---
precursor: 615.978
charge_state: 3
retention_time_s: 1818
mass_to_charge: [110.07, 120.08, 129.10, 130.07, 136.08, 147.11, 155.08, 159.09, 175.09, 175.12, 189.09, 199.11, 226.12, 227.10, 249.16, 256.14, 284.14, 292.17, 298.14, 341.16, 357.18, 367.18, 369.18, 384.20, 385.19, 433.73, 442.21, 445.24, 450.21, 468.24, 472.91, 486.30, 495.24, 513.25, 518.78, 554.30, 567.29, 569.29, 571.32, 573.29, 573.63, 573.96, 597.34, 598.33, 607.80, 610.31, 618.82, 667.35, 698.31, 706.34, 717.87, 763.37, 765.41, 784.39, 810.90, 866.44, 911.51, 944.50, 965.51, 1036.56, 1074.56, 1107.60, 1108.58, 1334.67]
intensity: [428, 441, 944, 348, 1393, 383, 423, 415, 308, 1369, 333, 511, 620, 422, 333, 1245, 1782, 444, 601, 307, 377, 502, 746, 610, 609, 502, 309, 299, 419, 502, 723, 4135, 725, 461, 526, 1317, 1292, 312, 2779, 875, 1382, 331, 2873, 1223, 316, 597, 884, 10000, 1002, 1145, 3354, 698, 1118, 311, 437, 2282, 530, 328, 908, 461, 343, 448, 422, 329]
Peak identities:
imm H 110.07
internal GP 155.08
imm W 159.09
y1+ 175.12
internal TP 199.11
b3+ 226.12
internal PE 227.10
internal PW-CO 256.14
internal PW 284.14
internal PEA 298.14
internal GPW 341.16
internal PWT-H2O 367.18
internal PEAA 369.18
internal PWT 385.19
y7++ 433.73
internal GPWT 442.21
internal PEAAV 468.24
b5-H2O+ 495.24
b5+ 513.25
y9++ 518.78
y10++ 554.30
internal PEAAVT 569.29
y5+ 571.32
y15+++ 573.29
y15+++ isotope 573.63
precursor-NH3+++ 610.31
y11++ 618.82
y12++ 667.35
y13++ 717.87
y6+ 765.41
y14++ 810.90
y7+ 866.44
y8+ 965.51
y9+ 1036.56
y10+ 1107.60
Best hit: AGPWTPEAAVTH[Carbamidomethyl]PEAVR (good)
Molecular formula: C82H124N24O25; Matched intensity: 64%

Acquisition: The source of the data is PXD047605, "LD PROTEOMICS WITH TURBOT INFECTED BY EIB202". The sample analysed here came from Scophthalmus maximus. Conditions of this sample: material: liver lipid droplets; time: 48 hours post-injection; treatment: PBS injection (control). Proteolytic enzyme: trypsin. Spectra were recorded on Q Exactive HF using HCD fragmentation.